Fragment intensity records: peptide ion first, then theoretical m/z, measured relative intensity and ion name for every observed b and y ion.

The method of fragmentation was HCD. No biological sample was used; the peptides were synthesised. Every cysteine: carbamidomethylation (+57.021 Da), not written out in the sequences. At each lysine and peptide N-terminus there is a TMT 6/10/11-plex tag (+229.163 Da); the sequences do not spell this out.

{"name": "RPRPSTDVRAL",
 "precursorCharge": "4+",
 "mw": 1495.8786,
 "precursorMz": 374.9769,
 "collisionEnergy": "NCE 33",
 "Mz": [132.10,193.64,203.14,275.17,308.86,320.22,337.70,347.20,359.24,371.21,380.22,429.74,432.26,458.31,462.78,520.30,556.31,569.83,573.34,674.38,761.42,858.47],
 "intensity": [7,11,4,2,2,2,2,100,16,1,4,1,4,41,2,15,10,4,14,2,2,2],
 "ion": ["y1","b1^2+","y2","b5^3+","b6^3+","b3^2+","y6^2+","b7^3+","y3","y10^3+","b8^3+","y8^2+","b9^3+","y4","b6^2+","b7^2+","y10^2+","b8^2+","y5","y6","y7","y8"]}

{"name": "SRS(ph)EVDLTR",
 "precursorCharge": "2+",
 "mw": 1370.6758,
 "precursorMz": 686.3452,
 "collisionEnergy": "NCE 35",
 "Mz": [175.12,276.17,317.20,389.25,473.30,492.22,504.28,548.77,603.35,732.39,983.44],
 "intensity": [58,8,5,100,15,10,8,3,13,8,16],
 "ion": ["y1","y2","b1","y3","b2","b6^2+","y4","b7^2+","y5","y6","b6"]}

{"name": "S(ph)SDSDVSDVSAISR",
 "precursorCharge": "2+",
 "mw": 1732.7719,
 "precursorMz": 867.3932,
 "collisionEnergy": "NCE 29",
 "Mz": [175.12,262.15,375.24,397.17,446.27,533.30,599.23,632.37,747.40,801.29,834.43,900.35,933.50,1102.41,1135.56,1201.48,1250.59,1337.62],
 "intensity": [42,13,6,29,8,16,43,100,13,32,44,10,62,32,54,10,10,21],
 "ion": ["y1","y2","y3","b1","y4","y5","b3","y6","y7","b5","y8","b6","y9","b8","y11","b9","y12","y13"]}

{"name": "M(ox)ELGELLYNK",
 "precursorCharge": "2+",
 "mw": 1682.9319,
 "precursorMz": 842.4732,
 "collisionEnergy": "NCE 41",
 "Mz": [376.28,377.21,490.32,506.25,619.33,653.38,654.37,676.35,766.47,805.40,879.55,918.48,1008.59,1031.56,1065.61,1178.70,1307.74],
 "intensity": [99,17,94,18,6,100,21,4,57,18,33,7,9,3,31,15,10],
 "ion": ["y1","b1","y2","b2","b3","y3","y9^2+","b4","y4","b5","y5","b6","y6","b7","y7","y8","y9"]}

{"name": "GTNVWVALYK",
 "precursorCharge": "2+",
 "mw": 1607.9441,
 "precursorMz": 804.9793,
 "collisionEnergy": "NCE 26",
 "Mz": [287.19,376.28,388.24,502.28,539.34,601.35,652.42,723.46,787.43,822.53,886.50,957.54,1008.61,1070.62,1221.72,1233.68,1322.77],
 "intensity": [10,86,18,31,68,85,43,100,76,56,82,60,90,50,11,33,12],
 "ion": ["b1","y1","b2","b3","y2","b4","y3","y4","b5","y5","b6","b7","y6","b8","y8","b9","y9"]}

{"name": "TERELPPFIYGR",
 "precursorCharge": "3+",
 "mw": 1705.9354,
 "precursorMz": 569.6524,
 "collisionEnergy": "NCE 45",
 "Mz": [175.12,232.14,308.68,331.22,373.21,376.71,395.20,425.23,429.75,460.26,478.27,508.29,526.80,600.33,616.36,624.35,655.36,656.88,688.87,745.40,752.41,766.92,849.46,858.49,955.54,962.55,1052.59,1091.59,1199.66],
 "intensity": [67,21,85,28,60,10,32,10,75,45,57,38,57,44,9,5,46,2,1,12,100,3,82,8,1,17,1,11,8],
 "ion": ["y1","y2","b3^2+","b1","b4^2+","y6^2+","y3","y7^2+","b5^2+","b2","b6^2+","y4","b7^2+","b8^2+","b3","y10^2+","y5","b9^2+","y11^2+","b4","y6","b11^2+","y7","b5","b6","y8","b7","y9","b8"]}

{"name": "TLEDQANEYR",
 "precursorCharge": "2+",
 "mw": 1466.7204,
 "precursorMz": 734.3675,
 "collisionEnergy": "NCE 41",
 "Mz": [175.12,331.22,338.18,444.30,467.22,573.34,581.27,652.30,688.37,780.36,816.43,887.47,895.39,1001.51,1024.43,1130.55,1137.52],
 "intensity": [100,47,48,32,9,41,9,13,89,68,40,19,18,16,9,9,14],
 "ion": ["y1","b1","y2","b2","y3","b3","y4","y5","b4","y6","b5","b6","y7","b7","y8","b8","y9"]}

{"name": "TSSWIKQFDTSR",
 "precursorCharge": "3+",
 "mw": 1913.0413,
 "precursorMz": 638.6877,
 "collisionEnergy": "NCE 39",
 "Mz": [175.12,262.15,331.22,363.20,418.25,478.23,505.28,555.81,581.36,612.35,625.29,645.38,691.36,705.39,718.92,748.91,753.35,776.43,792.42,804.45,826.96,870.47,1110.61],
 "intensity": [38,7,14,100,9,6,21,6,28,5,7,19,23,6,6,4,10,57,11,11,4,15,4],
 "ion": ["y1","y2","b1","y3","b2","y4","b3","y7^2+","b6^2+","y8^2+","y5","b7^2+","b4","y9^2+","b8^2+","y10^2+","y6","b9^2+","y11^2+","b5","b10^2+","b11^2+","y7"]}

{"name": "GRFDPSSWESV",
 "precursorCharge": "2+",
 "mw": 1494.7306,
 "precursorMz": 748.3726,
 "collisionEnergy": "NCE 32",
 "Mz": [118.09,205.12,334.16,401.72,443.29,445.24,488.76,520.24,581.80,590.36,646.32,689.83,705.39,791.36,889.47,976.50,1162.58,1291.63],
 "intensity": [6,16,3,2,4,4,11,2,17,2,80,35,100,32,2,5,5,5],
 "ion": ["y1","y2","y3","b5^2+","b2","b6^2+","b7^2+","y4","b8^2+","b3","b9^2+","b10^2+","b4","y7","b6","b7","b8","b9"]}

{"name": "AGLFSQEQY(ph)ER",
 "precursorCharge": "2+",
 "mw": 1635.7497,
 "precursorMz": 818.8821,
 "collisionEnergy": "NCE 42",
 "Mz": [175.12,301.21,304.16,358.23,471.31,547.19,618.38,675.25,705.41,804.29,833.47,962.51,1019.38,1090.57,1166.45,1279.54,1336.56,1462.65],
 "intensity": [100,56,16,88,94,14,58,15,29,2,24,21,10,8,8,3,7,7],
 "ion": ["y1","b1","y2","b2","b3","y3","b4","y4","b5","y5","b6","b7","y7","b8","y8","y9","y10","b10"]}

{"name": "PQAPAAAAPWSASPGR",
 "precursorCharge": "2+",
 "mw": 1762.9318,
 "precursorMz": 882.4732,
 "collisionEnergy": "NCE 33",
 "Mz": [175.12,232.14,327.22,329.19,416.23,455.28,487.26,526.32,574.29,623.37,694.41,760.37,765.45,836.48,857.43,907.52,928.46,999.50,1070.54,1141.57,1190.65,1238.63,1277.68,1309.66,1348.72,1435.75,1437.72,1589.83],
 "intensity": [10,1,2,20,9,83,5,100,4,3,9,1,14,21,19,44,10,8,5,3,3,64,3,15,3,4,4,2],
 "ion": ["y1","y2","b1","y3","y4","b2","y5","b3","y6","b4","b5","y7","b6","b7","y8","b8","y9","y10","y11","y12","b10","y13","b11","y14","b12","b13","y15","b15"]}

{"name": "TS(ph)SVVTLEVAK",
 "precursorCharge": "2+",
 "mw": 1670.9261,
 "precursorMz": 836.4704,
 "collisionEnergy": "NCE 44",
 "Mz": [331.22,376.28,447.31,546.38,675.42,788.51,889.56],
 "intensity": [29,100,27,31,15,9,8],
 "ion": ["b1","y1","y2","y3","y4","y5","y6"]}

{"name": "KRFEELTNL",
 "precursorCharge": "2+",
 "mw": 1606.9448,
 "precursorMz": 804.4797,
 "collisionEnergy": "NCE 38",
 "Mz": [132.10,246.14,347.19,510.32,574.85,587.43,631.39,681.91,738.93,1019.64,1021.53,1148.68,1261.77,1362.81],
 "intensity": [2,14,5,52,100,7,34,40,89,4,6,10,5,4],
 "ion": ["y1","y2","y3","b4^2+","b5^2+","b1","b6^2+","b7^2+","b8^2+","b4","y8","b5","b6","b7"]}

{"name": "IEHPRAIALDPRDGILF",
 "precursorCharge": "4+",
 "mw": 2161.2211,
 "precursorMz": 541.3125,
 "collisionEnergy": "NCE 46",
 "Mz": [166.09,279.17,305.18,343.25,431.76,467.28,472.30,523.82,559.34,571.99,591.00,609.36,615.88,673.39,720.40,817.46,1117.67],
 "intensity": [72,7,3,15,14,6,33,10,16,1,2,23,10,100,2,4,4],
 "ion": ["y1","y2","b3^2+","b1","b5^2+","b6^2+","b2","b7^2+","b8^2+","b13^3+","b14^3+","b3","b9^2+","b10^2+","y6","y7","b8"]}